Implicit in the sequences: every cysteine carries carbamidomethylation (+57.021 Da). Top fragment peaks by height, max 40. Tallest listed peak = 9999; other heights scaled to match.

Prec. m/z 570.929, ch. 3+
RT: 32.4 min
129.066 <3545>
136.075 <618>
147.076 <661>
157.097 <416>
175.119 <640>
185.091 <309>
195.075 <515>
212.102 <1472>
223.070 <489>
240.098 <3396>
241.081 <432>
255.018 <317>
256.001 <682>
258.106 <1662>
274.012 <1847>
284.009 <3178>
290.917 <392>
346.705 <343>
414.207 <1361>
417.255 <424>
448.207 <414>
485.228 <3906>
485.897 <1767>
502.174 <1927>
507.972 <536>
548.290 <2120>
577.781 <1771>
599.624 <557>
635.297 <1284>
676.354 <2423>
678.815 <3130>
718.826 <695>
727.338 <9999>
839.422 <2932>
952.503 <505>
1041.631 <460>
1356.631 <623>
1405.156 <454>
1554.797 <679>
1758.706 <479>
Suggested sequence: QQ[Deamidated]PSDSDLYQMNKR, probability 65%; or Q[Deamidated]QPSDSDLYQMNKR, probability 30%
The peaks do not settle the modification site.
From protein: Splicing regulator RBM11 (RBM11, P57052); Residues: 234-247; Species: Homo sapiens; Measured neutral mass: 1709.765 Da
Peaks accounted for (first sequence):
129.066 <3545> = n/a
136.075 <618> = Imm-Y
147.076 <661> = n/a
157.097 <416> = internal PS-CO
175.119 <640> = y1
185.091 <309> = internal PS
195.075 <515> = n/a
212.102 <1472> = n/a
223.070 <489> = n/a
240.098 <3396> = b2-H2O
241.081 <432> = b2-NH3
255.018 <317> = n/a
256.001 <682> = n/a
258.106 <1662> = b2
274.012 <1847> = n/a
284.009 <3178> = n/a
290.917 <392> = n/a
346.705 <343> = n/a
414.207 <1361> = n/a
417.255 <424> = y3
448.207 <414> = n/a
485.228 <3906> = y12^3
485.897 <1767> = n/a
502.174 <1927> = internal PSDSD
507.972 <536> = n/a
548.290 <2120> = y4
577.781 <1771> = y9^2
599.624 <557> = n/a
635.297 <1284> = y10^2
676.354 <2423> = y5
678.815 <3130> = y11^2
718.826 <695> = y12-NH3^2
727.338 <9999> = y12^2
839.422 <2932> = y6
952.503 <505> = y7
1041.631 <460> = n/a
1356.631 <623> = y11
1405.156 <454> = n/a
1554.797 <679> = n/a
1758.706 <479> = n/a

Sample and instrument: The origin of the sample is Homo sapiens. Fragmentation: HCD.